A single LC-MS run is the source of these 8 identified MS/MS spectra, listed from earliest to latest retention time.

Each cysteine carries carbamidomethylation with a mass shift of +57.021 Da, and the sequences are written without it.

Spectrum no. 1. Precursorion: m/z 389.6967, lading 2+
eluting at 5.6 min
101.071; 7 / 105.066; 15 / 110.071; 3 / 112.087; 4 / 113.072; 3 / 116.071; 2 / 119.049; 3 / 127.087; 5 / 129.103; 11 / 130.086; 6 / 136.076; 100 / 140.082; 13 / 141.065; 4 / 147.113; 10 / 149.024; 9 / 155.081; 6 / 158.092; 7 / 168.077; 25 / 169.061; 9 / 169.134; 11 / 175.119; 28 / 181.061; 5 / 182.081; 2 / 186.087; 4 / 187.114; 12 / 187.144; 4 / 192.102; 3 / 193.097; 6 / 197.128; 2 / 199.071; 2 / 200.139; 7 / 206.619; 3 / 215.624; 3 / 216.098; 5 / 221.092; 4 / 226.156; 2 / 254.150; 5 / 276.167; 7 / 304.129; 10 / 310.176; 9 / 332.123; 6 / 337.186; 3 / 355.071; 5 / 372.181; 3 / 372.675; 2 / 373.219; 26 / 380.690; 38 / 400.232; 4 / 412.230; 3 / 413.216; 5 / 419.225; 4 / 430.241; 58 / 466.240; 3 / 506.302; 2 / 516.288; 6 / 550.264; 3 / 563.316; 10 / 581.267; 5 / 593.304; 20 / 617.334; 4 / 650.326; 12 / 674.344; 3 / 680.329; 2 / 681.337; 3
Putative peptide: QGYGPTR (very high, 99%)
Formula: C33H51N11O11; Protein: Central apparatus associated protein C1a-32 (CHLRE_09g389282v5, Q45QX5); Position in protein: 64-70
Matched peaks:
101.071; 7 (a1) / 105.066; 15 (n/a) / 110.071; 3 (n/a) / 112.087; 4 (imm R-NH3) / 113.072; 3 (n/a) / 116.071; 2 (n/a) / 119.049; 3 (n/a) / 127.087; 5 (int(GP-CO)) / 129.103; 11 (n/a) / 130.086; 6 (n/a) / 136.076; 100 (imm Y) / 140.082; 13 (n/a) / 141.065; 4 (n/a) / 147.113; 10 (n/a) / 149.024; 9 (n/a) / 155.081; 6 (int(GP)) / 158.092; 7 (a2) / 168.077; 25 (b2-H2O) / 169.061; 9 (b2-NH3) / 169.134; 11 (n/a) / 175.119; 28 (y1) / 181.061; 5 (n/a) / 182.081; 2 (n/a) / 186.087; 4 (b2) / 187.114; 12 (n/a) / 187.144; 4 (n/a) / 192.102; 3 (n/a) / 193.097; 6 (int(GY-CO)) / 197.128; 2 (n/a) / 199.071; 2 (n/a) / 200.139; 7 (n/a) / 206.619; 3 (y4-H2O²⁺) / 215.624; 3 (y4²⁺) / 216.098; 5 (n/a) / 221.092; 4 (int(GY)) / 226.156; 2 (n/a) / 254.150; 5 (n/a) / 276.167; 7 (y2) / 304.129; 10 (n/a) / 310.176; 9 (n/a) / 332.123; 6 (b3-NH3) / 337.186; 3 (n/a) / 355.071; 5 (n/a) / 372.181; 3 (n/a) / 372.675; 2 (n/a) / 373.219; 26 (y3) / 380.690; 38 (parent-H2O²⁺) / 400.232; 4 (n/a) / 412.230; 3 (y4-H2O) / 413.216; 5 (y4-NH3) / 419.225; 4 (n/a) / 430.241; 58 (y4) / 466.240; 3 (n/a) / 506.302; 2 (n/a) / 516.288; 6 (n/a) / 550.264; 3 (n/a) / 563.316; 10 (n/a) / 581.267; 5 (n/a) / 593.304; 20 (y5) / 617.334; 4 (n/a) / 650.326; 12 (y6) / 674.344; 3 (n/a) / 680.329; 2 (n/a) / 681.337; 3 (n/a)

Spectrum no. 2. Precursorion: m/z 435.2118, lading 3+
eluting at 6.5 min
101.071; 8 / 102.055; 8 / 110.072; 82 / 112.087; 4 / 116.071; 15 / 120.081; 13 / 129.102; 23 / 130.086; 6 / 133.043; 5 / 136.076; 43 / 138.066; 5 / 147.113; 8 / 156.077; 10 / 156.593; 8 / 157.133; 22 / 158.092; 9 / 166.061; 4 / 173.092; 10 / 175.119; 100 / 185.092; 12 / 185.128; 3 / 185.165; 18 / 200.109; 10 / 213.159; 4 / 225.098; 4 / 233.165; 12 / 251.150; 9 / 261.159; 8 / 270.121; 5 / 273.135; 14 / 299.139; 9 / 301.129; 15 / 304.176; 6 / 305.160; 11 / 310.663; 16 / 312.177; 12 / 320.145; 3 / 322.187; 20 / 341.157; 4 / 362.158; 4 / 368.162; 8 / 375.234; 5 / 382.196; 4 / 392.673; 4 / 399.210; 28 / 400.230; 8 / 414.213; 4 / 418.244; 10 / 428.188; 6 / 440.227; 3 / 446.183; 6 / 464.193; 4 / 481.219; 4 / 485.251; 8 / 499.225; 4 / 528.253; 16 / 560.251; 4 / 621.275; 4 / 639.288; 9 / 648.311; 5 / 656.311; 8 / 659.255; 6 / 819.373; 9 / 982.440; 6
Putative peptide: ALHYYQESHR (very high, 99%)
Formula: C58H82N18O17
Matched peaks:
101.071; 8 (imm Q) / 102.055; 8 (imm E) / 110.072; 82 (imm H) / 112.087; 4 (imm R-NH3) / 116.071; 15 (n/a) / 120.081; 13 (n/a) / 129.102; 23 (n/a) / 130.086; 6 (n/a) / 133.043; 5 (n/a) / 136.076; 43 (imm Y) / 138.066; 5 (n/a) / 147.113; 8 (n/a) / 156.077; 10 (n/a) / 156.593; 8 (y2²⁺) / 157.133; 22 (a2) / 158.092; 9 (y1-NH3) / 166.061; 4 (n/a) / 173.092; 10 (n/a) / 175.119; 100 (y1) / 185.092; 12 (n/a) / 185.128; 3 (b2) / 185.165; 18 (n/a) / 200.109; 10 (y3²⁺) / 213.159; 4 (n/a) / 225.098; 4 (int(SH)) / 233.165; 12 (n/a) / 251.150; 9 (int(LH)) / 261.159; 8 (n/a) / 270.121; 5 (n/a) / 273.135; 14 (int(HY-CO)) / 299.139; 9 (n/a) / 301.129; 15 (int(HY)) / 304.176; 6 (b3-H2O) / 305.160; 11 (n/a) / 310.663; 16 (n/a) / 312.177; 12 (y2) / 320.145; 3 (y5-NH3²⁺) / 322.187; 20 (b3) / 341.157; 4 (n/a) / 362.158; 4 (n/a) / 368.162; 8 (n/a) / 375.234; 5 (n/a) / 382.196; 4 (n/a) / 392.673; 4 (n/a) / 399.210; 28 (y3) / 400.230; 8 (n/a) / 414.213; 4 (int(LHY)) / 418.244; 10 (n/a) / 428.188; 6 (n/a) / 440.227; 3 (n/a) / 446.183; 6 (n/a) / 464.193; 4 (int(HYY)) / 481.219; 4 (n/a) / 485.251; 8 (b4) / 499.225; 4 (n/a) / 528.253; 16 (y4) / 560.251; 4 (y8²⁺) / 621.275; 4 (n/a) / 639.288; 9 (y5-NH3) / 648.311; 5 (b5) / 656.311; 8 (y5) / 659.255; 6 (n/a) / 819.373; 9 (y6) / 982.440; 6 (y7)

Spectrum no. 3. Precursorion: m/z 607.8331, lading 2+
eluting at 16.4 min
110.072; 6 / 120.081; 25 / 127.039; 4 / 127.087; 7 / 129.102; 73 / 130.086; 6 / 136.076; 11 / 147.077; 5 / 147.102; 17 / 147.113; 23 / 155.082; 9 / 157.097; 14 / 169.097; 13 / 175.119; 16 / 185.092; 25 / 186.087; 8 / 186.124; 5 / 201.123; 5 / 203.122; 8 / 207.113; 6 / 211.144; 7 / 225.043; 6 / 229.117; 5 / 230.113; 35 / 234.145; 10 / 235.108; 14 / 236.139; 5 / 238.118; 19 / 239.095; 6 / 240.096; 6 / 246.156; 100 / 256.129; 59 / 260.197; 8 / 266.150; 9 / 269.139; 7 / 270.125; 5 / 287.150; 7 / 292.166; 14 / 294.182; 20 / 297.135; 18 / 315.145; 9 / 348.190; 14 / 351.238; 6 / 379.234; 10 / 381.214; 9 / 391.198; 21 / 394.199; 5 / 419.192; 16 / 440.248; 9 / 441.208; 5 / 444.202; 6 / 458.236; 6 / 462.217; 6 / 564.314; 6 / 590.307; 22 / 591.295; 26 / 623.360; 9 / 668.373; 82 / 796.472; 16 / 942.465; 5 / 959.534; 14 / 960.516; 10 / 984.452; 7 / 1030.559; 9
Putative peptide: SPAYKPLPDAR (very high, 99%)
Formula: C55H87N15O16; Protein: Cilia- and flagella-associated protein 46 (CFAP46, A8ICS9); Position in protein: 833-843
Matched peaks:
110.072; 6 (n/a) / 120.081; 25 (n/a) / 127.039; 4 (n/a) / 127.087; 7 (n/a) / 129.102; 73 (n/a) / 130.086; 6 (n/a) / 136.076; 11 (imm Y) / 147.077; 5 (n/a) / 147.102; 17 (n/a) / 147.113; 23 (n/a) / 155.082; 9 (n/a) / 157.097; 14 (a2) / 169.097; 13 (int(PA)) / 175.119; 16 (y1) / 185.092; 25 (b2) / 186.087; 8 (n/a) / 186.124; 5 (n/a) / 201.123; 5 (n/a) / 203.122; 8 (n/a) / 207.113; 6 (int(AY-CO)) / 211.144; 7 (int(PL)) / 225.043; 6 (n/a) / 229.117; 5 (n/a) / 230.113; 35 (n/a) / 234.145; 10 (n/a) / 235.108; 14 (int(AY)) / 236.139; 5 (n/a) / 238.118; 19 (b3-H2O) / 239.095; 6 (n/a) / 240.096; 6 (n/a) / 246.156; 100 (y2) / 256.129; 59 (b3) / 260.197; 8 (n/a) / 266.150; 9 (n/a) / 269.139; 7 (n/a) / 270.125; 5 (n/a) / 287.150; 7 (n/a) / 292.166; 14 (int(YK)) / 294.182; 20 (n/a) / 297.135; 18 (n/a) / 315.145; 9 (n/a) / 348.190; 14 (n/a) / 351.238; 6 (n/a) / 379.234; 10 (n/a) / 381.214; 9 (n/a) / 391.198; 21 (a4) / 394.199; 5 (n/a) / 419.192; 16 (b4) / 440.248; 9 (n/a) / 441.208; 5 (y4-NH3) / 444.202; 6 (n/a) / 458.236; 6 (y4) / 462.217; 6 (n/a) / 564.314; 6 (y10²⁺) / 590.307; 22 (n/a) / 591.295; 26 (n/a) / 623.360; 9 (n/a) / 668.373; 82 (y6) / 796.472; 16 (y7) / 942.465; 5 (n/a) / 959.534; 14 (y8) / 960.516; 10 (n/a) / 984.452; 7 (n/a) / 1030.559; 9 (y9)

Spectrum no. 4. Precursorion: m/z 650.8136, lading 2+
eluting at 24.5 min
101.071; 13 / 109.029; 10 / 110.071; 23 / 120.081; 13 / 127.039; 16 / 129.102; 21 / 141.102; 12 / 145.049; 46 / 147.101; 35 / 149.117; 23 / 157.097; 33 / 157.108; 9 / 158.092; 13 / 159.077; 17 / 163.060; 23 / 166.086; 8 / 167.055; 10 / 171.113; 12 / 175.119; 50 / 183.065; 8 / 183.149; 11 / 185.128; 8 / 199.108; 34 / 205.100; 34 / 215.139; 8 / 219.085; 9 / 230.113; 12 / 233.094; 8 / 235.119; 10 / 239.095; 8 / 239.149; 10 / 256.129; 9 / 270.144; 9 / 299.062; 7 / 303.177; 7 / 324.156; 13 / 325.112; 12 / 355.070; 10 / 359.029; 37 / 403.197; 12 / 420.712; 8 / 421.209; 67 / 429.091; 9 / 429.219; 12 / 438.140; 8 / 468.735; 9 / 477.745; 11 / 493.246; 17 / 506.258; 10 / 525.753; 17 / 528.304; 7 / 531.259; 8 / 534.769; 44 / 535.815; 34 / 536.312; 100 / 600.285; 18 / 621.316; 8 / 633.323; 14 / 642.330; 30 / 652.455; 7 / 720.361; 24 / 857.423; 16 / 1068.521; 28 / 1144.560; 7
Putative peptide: TMGGPHTELAMR (very high, 99%)
Formula: C53H89N17O17S2; Protein: Flagellar associated protein (CHLRE_16g654150v5, A0A2K3CT22); Position in protein: 404-415
Matched peaks:
101.071; 13 (n/a) / 109.029; 10 (n/a) / 110.071; 23 (imm H) / 120.081; 13 (n/a) / 127.039; 16 (n/a) / 129.102; 21 (n/a) / 141.102; 12 (n/a) / 145.049; 46 (n/a) / 147.101; 35 (n/a) / 149.117; 23 (n/a) / 157.097; 33 (n/a) / 157.108; 9 (y1-H2O) / 158.092; 13 (y1-NH3) / 159.077; 17 (n/a) / 163.060; 23 (n/a) / 166.086; 8 (n/a) / 167.055; 10 (n/a) / 171.113; 12 (n/a) / 175.119; 50 (y1) / 183.065; 8 (n/a) / 183.149; 11 (n/a) / 185.128; 8 (n/a) / 199.108; 34 (n/a) / 205.100; 34 (a2) / 215.139; 8 (n/a) / 219.085; 9 (n/a) / 230.113; 12 (n/a) / 233.094; 8 (b2) / 235.119; 10 (n/a) / 239.095; 8 (n/a) / 239.149; 10 (n/a) / 256.129; 9 (n/a) / 270.144; 9 (n/a) / 299.062; 7 (n/a) / 303.177; 7 (n/a) / 324.156; 13 (n/a) / 325.112; 12 (n/a) / 355.070; 10 (n/a) / 359.029; 37 (n/a) / 403.197; 12 (n/a) / 420.712; 8 (y7-NH3²⁺) / 421.209; 67 (n/a) / 429.091; 9 (n/a) / 429.219; 12 (y7²⁺) / 438.140; 8 (n/a) / 468.735; 9 (y8-H2O²⁺) / 477.745; 11 (y8²⁺) / 493.246; 17 (n/a) / 506.258; 10 (y9²⁺) / 525.753; 17 (y10-H2O²⁺) / 528.304; 7 (n/a) / 531.259; 8 (n/a) / 534.769; 44 (y10²⁺) / 535.815; 34 (n/a) / 536.312; 100 (n/a) / 600.285; 18 (y11²⁺) / 621.316; 8 (n/a) / 633.323; 14 (n/a) / 642.330; 30 (n/a) / 652.455; 7 (n/a) / 720.361; 24 (y6) / 857.423; 16 (y7) / 1068.521; 28 (y10) / 1144.560; 7 (n/a)

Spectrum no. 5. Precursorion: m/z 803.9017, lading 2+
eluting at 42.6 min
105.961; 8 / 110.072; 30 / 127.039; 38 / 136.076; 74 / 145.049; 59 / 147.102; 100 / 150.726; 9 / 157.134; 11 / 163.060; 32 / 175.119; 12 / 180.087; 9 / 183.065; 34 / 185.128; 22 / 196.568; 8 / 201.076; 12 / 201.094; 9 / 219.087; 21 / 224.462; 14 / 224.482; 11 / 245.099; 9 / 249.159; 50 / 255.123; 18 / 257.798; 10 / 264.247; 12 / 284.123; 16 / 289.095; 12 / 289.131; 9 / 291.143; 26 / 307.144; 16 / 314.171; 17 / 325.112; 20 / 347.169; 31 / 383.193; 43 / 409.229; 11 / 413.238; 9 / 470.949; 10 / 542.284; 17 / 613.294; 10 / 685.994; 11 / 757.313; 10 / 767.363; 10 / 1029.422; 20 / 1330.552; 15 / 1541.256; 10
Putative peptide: AIEVEVAQGPGM(+15.99)PHR (high, 90%)
Formula: C68H111N21O22S; Protein: IQ motif and ubiquitin-like domain-containing protein (CHLRE_12g502000v5, A0A2K3D359); Position in protein: 286-300
Matched peaks:
105.961; 8 (n/a) / 110.072; 30 (imm H) / 127.039; 38 (n/a) / 136.076; 74 (n/a) / 145.049; 59 (n/a) / 147.102; 100 (n/a) / 150.726; 9 (n/a) / 157.134; 11 (a2) / 163.060; 32 (n/a) / 175.119; 12 (y1) / 180.087; 9 (n/a) / 183.065; 34 (n/a) / 185.128; 22 (b2) / 196.568; 8 (n/a) / 201.076; 12 (n/a) / 201.094; 9 (n/a) / 219.087; 21 (n/a) / 224.462; 14 (n/a) / 224.482; 11 (n/a) / 245.099; 9 (n/a) / 249.159; 50 (n/a) / 255.123; 18 (n/a) / 257.798; 10 (n/a) / 264.247; 12 (n/a) / 284.123; 16 (n/a) / 289.095; 12 (n/a) / 289.131; 9 (n/a) / 291.143; 26 (n/a) / 307.144; 16 (n/a) / 314.171; 17 (b3) / 325.112; 20 (n/a) / 347.169; 31 (n/a) / 383.193; 43 (n/a) / 409.229; 11 (y3) / 413.238; 9 (b4) / 470.949; 10 (n/a) / 542.284; 17 (b5) / 613.294; 10 (y5) / 685.994; 11 (n/a) / 757.313; 10 (n/a) / 767.363; 10 (y7) / 1029.422; 20 (n/a) / 1330.552; 15 (n/a) / 1541.256; 10 (n/a)

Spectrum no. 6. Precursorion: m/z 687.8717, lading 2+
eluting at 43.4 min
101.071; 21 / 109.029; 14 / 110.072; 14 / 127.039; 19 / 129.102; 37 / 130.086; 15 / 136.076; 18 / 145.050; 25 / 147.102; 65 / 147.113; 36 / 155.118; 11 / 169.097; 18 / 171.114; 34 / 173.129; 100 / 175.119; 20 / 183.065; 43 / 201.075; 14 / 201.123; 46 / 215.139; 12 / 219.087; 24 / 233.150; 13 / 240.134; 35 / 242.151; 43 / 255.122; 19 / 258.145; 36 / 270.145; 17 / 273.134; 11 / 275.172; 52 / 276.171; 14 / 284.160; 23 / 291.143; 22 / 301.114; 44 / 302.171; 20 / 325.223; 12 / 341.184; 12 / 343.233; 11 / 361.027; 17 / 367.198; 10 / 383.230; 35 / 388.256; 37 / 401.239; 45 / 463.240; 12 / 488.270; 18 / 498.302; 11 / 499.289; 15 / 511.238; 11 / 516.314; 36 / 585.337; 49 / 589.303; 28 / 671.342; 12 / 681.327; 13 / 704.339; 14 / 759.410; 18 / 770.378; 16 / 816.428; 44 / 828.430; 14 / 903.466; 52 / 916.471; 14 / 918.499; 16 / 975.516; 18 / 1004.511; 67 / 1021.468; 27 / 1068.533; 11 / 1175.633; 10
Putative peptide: LGSITSGGLGQGTAR (very high, 99%)
Formula: C56H99N19O21; Protein: Ion transport domain-containing protein (CHLRE_02g112200v5, A0A2K3E314); Position in protein: 2885-2899
Matched peaks:
101.071; 21 (imm Q) / 109.029; 14 (n/a) / 110.072; 14 (n/a) / 127.039; 19 (n/a) / 129.102; 37 (n/a) / 130.086; 15 (n/a) / 136.076; 18 (n/a) / 145.050; 25 (n/a) / 147.102; 65 (n/a) / 147.113; 36 (n/a) / 155.118; 11 (n/a) / 169.097; 18 (n/a) / 171.114; 34 (b2) / 173.129; 100 (n/a) / 175.119; 20 (y1) / 183.065; 43 (n/a) / 201.075; 14 (n/a) / 201.123; 46 (n/a) / 215.139; 12 (n/a) / 219.087; 24 (n/a) / 233.150; 13 (n/a) / 240.134; 35 (b3-H2O) / 242.151; 43 (n/a) / 255.122; 19 (n/a) / 258.145; 36 (b3) / 270.145; 17 (n/a) / 273.134; 11 (n/a) / 275.172; 52 (n/a) / 276.171; 14 (n/a) / 284.160; 23 (int(SIT-H2O)) / 291.143; 22 (n/a) / 301.114; 44 (n/a) / 302.171; 20 (int(SIT)) / 325.223; 12 (n/a) / 341.184; 12 (n/a) / 343.233; 11 (n/a) / 361.027; 17 (n/a) / 367.198; 10 (n/a) / 383.230; 35 (n/a) / 388.256; 37 (n/a) / 401.239; 45 (n/a) / 463.240; 12 (n/a) / 488.270; 18 (n/a) / 498.302; 11 (n/a) / 499.289; 15 (n/a) / 511.238; 11 (n/a) / 516.314; 36 (n/a) / 585.337; 49 (n/a) / 589.303; 28 (y6) / 671.342; 12 (n/a) / 681.327; 13 (n/a) / 704.339; 14 (n/a) / 759.410; 18 (y8) / 770.378; 16 (n/a) / 816.428; 44 (y9) / 828.430; 14 (n/a) / 903.466; 52 (y10) / 916.471; 14 (n/a) / 918.499; 16 (n/a) / 975.516; 18 (n/a) / 1004.511; 67 (y11) / 1021.468; 27 (n/a) / 1068.533; 11 (n/a) / 1175.633; 10 (n/a)

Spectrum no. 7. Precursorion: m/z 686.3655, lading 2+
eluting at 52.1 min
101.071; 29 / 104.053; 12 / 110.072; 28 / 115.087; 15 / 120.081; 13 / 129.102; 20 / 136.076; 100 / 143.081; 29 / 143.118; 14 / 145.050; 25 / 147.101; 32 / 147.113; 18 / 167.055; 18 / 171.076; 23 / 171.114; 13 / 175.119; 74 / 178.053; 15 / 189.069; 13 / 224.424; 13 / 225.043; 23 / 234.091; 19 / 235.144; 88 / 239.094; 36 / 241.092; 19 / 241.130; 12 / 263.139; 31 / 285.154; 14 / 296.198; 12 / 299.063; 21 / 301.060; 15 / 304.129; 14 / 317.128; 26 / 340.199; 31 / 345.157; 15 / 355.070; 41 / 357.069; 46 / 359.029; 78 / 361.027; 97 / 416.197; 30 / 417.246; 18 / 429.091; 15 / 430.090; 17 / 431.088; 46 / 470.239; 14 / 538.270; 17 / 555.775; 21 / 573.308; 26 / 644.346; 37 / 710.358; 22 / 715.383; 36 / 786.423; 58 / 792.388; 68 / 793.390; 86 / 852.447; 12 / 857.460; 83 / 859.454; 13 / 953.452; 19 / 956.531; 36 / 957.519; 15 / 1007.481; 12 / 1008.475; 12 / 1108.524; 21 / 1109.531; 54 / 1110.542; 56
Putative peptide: VAGGMVAAAAGGAAAAR (very high, 99%)
Formula: C56H98N20O18S; Protein: Uncharacterized protein (CHLRE_13g567500v5, A0A2K3CZI3); Position in protein: 990-1006
Matched peaks:
101.071; 29 (n/a) / 104.053; 12 (imm M) / 110.072; 28 (n/a) / 115.087; 15 (n/a) / 120.081; 13 (n/a) / 129.102; 20 (n/a) / 136.076; 100 (n/a) / 143.081; 29 (n/a) / 143.118; 14 (a2) / 145.050; 25 (n/a) / 147.101; 32 (n/a) / 147.113; 18 (n/a) / 167.055; 18 (n/a) / 171.076; 23 (n/a) / 171.114; 13 (b2) / 175.119; 74 (y1) / 178.053; 15 (n/a) / 189.069; 13 (n/a) / 224.424; 13 (n/a) / 225.043; 23 (n/a) / 234.091; 19 (n/a) / 235.144; 88 (n/a) / 239.094; 36 (n/a) / 241.092; 19 (n/a) / 241.130; 12 (n/a) / 263.139; 31 (n/a) / 285.154; 14 (b4) / 296.198; 12 (n/a) / 299.063; 21 (n/a) / 301.060; 15 (n/a) / 304.129; 14 (n/a) / 317.128; 26 (int(AGGM)) / 340.199; 31 (n/a) / 345.157; 15 (int(GGMV)) / 355.070; 41 (n/a) / 357.069; 46 (n/a) / 359.029; 78 (n/a) / 361.027; 97 (n/a) / 416.197; 30 (b5) / 417.246; 18 (n/a) / 429.091; 15 (n/a) / 430.090; 17 (n/a) / 431.088; 46 (n/a) / 470.239; 14 (n/a) / 538.270; 17 (n/a) / 555.775; 21 (n/a) / 573.308; 26 (y7) / 644.346; 37 (y8) / 710.358; 22 (b9-H2O) / 715.383; 36 (y9) / 786.423; 58 (y10) / 792.388; 68 (n/a) / 793.390; 86 (n/a) / 852.447; 12 (n/a) / 857.460; 83 (y11) / 859.454; 13 (n/a) / 953.452; 19 (n/a) / 956.531; 36 (y12) / 957.519; 15 (n/a) / 1007.481; 12 (n/a) / 1008.475; 12 (n/a) / 1108.524; 21 (n/a) / 1109.531; 54 (n/a) / 1110.542; 56 (n/a)
Likely also present: YVTSQPYDLER, 2+, precursor 685.84. Ions: 263.139 = b2 | 417.246 = y3 | 792.388 = y6 | 1007.481 = y8 | 1108.524 = y9

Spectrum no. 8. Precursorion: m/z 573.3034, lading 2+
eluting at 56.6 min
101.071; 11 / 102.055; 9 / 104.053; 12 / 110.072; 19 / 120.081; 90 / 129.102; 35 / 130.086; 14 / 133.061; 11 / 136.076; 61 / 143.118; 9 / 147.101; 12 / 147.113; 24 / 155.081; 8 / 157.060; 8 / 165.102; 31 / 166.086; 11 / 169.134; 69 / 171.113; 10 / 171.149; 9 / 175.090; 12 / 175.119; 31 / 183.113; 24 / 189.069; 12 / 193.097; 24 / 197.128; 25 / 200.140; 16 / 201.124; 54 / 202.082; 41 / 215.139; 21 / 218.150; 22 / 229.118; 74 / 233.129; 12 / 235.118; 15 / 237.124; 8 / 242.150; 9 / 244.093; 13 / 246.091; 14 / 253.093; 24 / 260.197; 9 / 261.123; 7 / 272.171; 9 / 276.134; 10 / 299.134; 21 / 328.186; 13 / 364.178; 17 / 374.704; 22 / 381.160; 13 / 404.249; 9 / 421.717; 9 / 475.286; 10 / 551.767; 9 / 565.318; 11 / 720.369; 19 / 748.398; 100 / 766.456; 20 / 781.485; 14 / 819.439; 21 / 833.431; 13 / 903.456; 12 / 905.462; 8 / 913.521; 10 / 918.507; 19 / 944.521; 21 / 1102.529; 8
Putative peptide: SNPVPYEALR (high, 90%)
Formula: C51H80N14O16; Protein: AAA+ ATPase domain-containing protein (CHLRE_02g107350v5, A0A2K3E2Q0); Position in protein: 4475-4484
Matched peaks:
101.071; 11 (n/a) / 102.055; 9 (imm E) / 104.053; 12 (n/a) / 110.072; 19 (n/a) / 120.081; 90 (n/a) / 129.102; 35 (n/a) / 130.086; 14 (n/a) / 133.061; 11 (n/a) / 136.076; 61 (imm Y) / 143.118; 9 (n/a) / 147.101; 12 (n/a) / 147.113; 24 (n/a) / 155.081; 8 (n/a) / 157.060; 8 (n/a) / 165.102; 31 (n/a) / 166.086; 11 (n/a) / 169.134; 69 (n/a) / 171.113; 10 (n/a) / 171.149; 9 (n/a) / 175.090; 12 (n/a) / 175.119; 31 (y1) / 183.113; 24 (n/a) / 189.069; 12 (n/a) / 193.097; 24 (n/a) / 197.128; 25 (n/a) / 200.140; 16 (n/a) / 201.124; 54 (n/a) / 202.082; 41 (b2) / 215.139; 21 (n/a) / 218.150; 22 (n/a) / 229.118; 74 (n/a) / 233.129; 12 (n/a) / 235.118; 15 (n/a) / 237.124; 8 (n/a) / 242.150; 9 (n/a) / 244.093; 13 (n/a) / 246.091; 14 (n/a) / 253.093; 24 (n/a) / 260.197; 9 (n/a) / 261.123; 7 (n/a) / 272.171; 9 (n/a) / 276.134; 10 (n/a) / 299.134; 21 (b3) / 328.186; 13 (n/a) / 364.178; 17 (n/a) / 374.704; 22 (y6²⁺) / 381.160; 13 (n/a) / 404.249; 9 (n/a) / 421.717; 9 (n/a) / 475.286; 10 (n/a) / 551.767; 9 (n/a) / 565.318; 11 (n/a) / 720.369; 19 (n/a) / 748.398; 100 (y6) / 766.456; 20 (n/a) / 781.485; 14 (n/a) / 819.439; 21 (n/a) / 833.431; 13 (n/a) / 903.456; 12 (n/a) / 905.462; 8 (n/a) / 913.521; 10 (n/a) / 918.507; 19 (n/a) / 944.521; 21 (y8) / 1102.529; 8 (n/a)
Likely also present: VEVVNMAGTVK, 2+, precursor 573.82. Ions: 147.113 = y1 | 229.118 = b2 | 328.186 = b3 | 404.249 = y4 | 475.286 = y5 | 720.369 = y7 | 819.439 = y8 | 918.507 = y9

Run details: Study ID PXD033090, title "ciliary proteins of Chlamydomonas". The origin of the sample is Chlamydomonas reinhardtii. Sample details: strain: 21gr (CC-1690, mt+); genotype: wild type; material: cilia. Cleavage enzyme: trypsin. Spectra were acquired by HCD fragmentation; the instrument was Q Exactive HF.